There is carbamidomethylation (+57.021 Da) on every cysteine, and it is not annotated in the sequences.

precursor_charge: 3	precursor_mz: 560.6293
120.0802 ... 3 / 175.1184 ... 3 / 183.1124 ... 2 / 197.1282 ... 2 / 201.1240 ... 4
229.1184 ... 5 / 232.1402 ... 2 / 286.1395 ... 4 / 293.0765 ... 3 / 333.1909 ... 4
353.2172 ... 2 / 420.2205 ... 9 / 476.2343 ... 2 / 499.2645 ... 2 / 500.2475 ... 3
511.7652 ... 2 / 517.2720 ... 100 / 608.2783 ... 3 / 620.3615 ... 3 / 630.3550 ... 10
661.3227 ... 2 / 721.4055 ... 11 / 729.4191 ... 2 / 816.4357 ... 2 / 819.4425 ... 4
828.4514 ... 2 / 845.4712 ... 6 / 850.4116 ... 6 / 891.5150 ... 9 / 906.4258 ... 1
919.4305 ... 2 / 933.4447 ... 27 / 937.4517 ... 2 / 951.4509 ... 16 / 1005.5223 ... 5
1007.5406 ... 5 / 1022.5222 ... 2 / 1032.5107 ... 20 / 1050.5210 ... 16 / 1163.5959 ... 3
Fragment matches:
175.1184	y1 +R
232.1402	y2 +G
333.1909	y3 +T
420.2205	y4 +S
517.2720	y5 +P
630.3550	y6 +I
729.4191	y7 +V
229.1184	b2 +LD
608.2783	b5 +QNH
850.4116	b7 +LE
951.4509	b8 +T
476.2343	b8²⁺
1050.5210	b9 +V
1163.5959	b10 +I
499.2645	y5-H2O
500.2475	y5-NH3
933.4447	b8-H2O
1032.5107	b9-H2O
201.1240	a2
1022.5222	a9
286.1395	int PST
Best hit: LDQNHLETVIPSTGR, probability 0.99
PTMs: none
Calculated mass: 1678.8638 Da
Precursor mass error: +1.3 ppm
Share of listed intensity explained: 78%
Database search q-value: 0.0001
Neutral mass: 1678.866 Da
Order taken from the database: L1-D2, Q3-H5, L6-E7

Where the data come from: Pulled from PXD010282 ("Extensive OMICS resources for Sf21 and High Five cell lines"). Species listed for the study: Spodoptera frugiperda and Trichoplusia ni. Sample conditions: strain: High Five; material: cells; extract: tryptic peptides, high pH reversed-phase prefractionated; method: MaxQuant Andromeda peak list, HCD FTMS. Proteins were subjected to digestion with trypsin. Where isotope peaks gave a fragment's charge, it was converted to its singly charged m/z.